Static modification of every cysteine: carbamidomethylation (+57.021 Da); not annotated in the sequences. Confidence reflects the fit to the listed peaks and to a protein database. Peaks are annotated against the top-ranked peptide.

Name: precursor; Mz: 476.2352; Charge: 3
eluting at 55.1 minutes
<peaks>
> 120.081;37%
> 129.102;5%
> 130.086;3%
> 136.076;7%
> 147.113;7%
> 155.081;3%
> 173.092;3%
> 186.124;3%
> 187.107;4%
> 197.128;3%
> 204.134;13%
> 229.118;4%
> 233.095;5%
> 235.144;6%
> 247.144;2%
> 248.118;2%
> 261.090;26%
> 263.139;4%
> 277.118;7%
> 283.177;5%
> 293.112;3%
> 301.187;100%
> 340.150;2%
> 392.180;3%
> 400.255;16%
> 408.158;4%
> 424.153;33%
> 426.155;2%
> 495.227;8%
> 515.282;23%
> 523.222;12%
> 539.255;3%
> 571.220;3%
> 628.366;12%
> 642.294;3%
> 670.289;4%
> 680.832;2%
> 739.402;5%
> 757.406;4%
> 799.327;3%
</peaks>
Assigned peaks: 120.08 (imm F) | 129.10 (y1-18) | 130.09 (y1-17) | 136.08 (imm Y) | 147.11 (y1) | 155.08 (internal PG) | 186.12 (y2-18) | 187.11 (y2-17) | 197.13 (internal VP) | 204.13 (y2) | 229.12 (internal LD) | 233.10 (a2) | 235.14 (internal YV-28) | 247.14 (internal VF) | 261.09 (b2) | 263.14 (internal YV) | 277.12 (internal FE) | 283.18 (y3-18) | 293.11 (internal EY) | 301.19 (y3) | 392.18 (internal EYV) | 400.26 (y4) | 424.15 (b3) | 495.23 (a4) | 515.28 (y5) | 523.22 (b4) | 628.37 (y6) | 642.29 (a5) | 670.29 (b5) | 739.40 (y7-18) | 757.41 (y7) | 799.33 (b6)
Leading candidate: MEYVFELDVPGK
Confidence in the match: 99%
Modified residues: none; Chemical formula: C66H99N13O20S; Calculated mass: 1425.6850 Da; Precursor mass error: -0.9 ppm; Backbone bonds with an ion: 10 of 11; Organism: Homo sapiens; Measured neutral mass: 1425.684 Da; Order not shown by the fragments: M1-E2

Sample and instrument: This sample is of Homo sapiens origin. enzyme=trypsin. Which fragmentation method? HCD.